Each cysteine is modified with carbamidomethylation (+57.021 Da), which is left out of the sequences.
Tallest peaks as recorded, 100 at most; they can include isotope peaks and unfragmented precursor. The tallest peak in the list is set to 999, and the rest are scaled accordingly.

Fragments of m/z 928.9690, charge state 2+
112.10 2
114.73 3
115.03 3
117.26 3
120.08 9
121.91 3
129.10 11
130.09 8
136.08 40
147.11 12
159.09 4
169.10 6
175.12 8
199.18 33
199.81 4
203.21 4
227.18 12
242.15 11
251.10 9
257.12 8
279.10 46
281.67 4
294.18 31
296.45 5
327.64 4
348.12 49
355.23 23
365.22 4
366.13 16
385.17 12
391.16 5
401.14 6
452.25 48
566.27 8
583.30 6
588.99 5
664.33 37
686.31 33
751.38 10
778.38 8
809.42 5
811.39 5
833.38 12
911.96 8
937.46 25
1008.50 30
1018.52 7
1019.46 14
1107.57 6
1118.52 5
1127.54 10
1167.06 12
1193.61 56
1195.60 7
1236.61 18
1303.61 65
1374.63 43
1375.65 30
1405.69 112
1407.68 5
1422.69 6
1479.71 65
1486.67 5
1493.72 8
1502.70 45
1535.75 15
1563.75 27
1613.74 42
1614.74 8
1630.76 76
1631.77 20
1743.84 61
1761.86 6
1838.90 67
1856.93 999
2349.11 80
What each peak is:
* 120.08 = imm F
* 129.10 = y1-H2O
* 130.09 = y1-NH3
* 147.11 = y1
* 159.09 = imm W
* 199.18 = a2
* 227.18 = b2
* 257.12 = internal QAG
* 294.18 = y2
* 355.23 = b3
* 365.22 = y3
* 452.25 = y4
* 686.31 = y6
* 833.38 = y7
* 1019.46 = y8
* 1118.52 = y9
* 1303.61 = y11
* 1374.63 = y12
* 1375.65 = y12 M+1
* 1405.69 = b12
* 1502.70 = y13
* 1535.75 = a14
* 1563.75 = b14
* 1613.74 = y14-NH3
* 1614.74 = y14-NH3 M+1
* 1630.76 = y14
* 1631.77 = y14 M+1
* 1743.84 = y15
* 1856.93 = prec
Sequences that fit:
#1 IIQQAGQVWFPDSAFK with a sodium ion in place of a proton (+21.982 Da) (unlocalised) (90%)
Protein match: Acetyl-CoA carboxylase 1 (ACACA, Q13085); Position in protein: 2010-2025

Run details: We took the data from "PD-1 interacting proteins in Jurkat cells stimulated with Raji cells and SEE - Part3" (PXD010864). Organism of origin: Homo sapiens. Recorded for this sample: strain: Jurkat T cells with Raji B cells; material: cell lysate; extract: Strep-Tactin affinity purification of PD-1 complexes. Protease used: trypsin. Note that the instrument was Orbitrap Fusion Lumos. Fragment m/z values are singly charged equivalents where a charge could be assigned, and as recorded otherwise.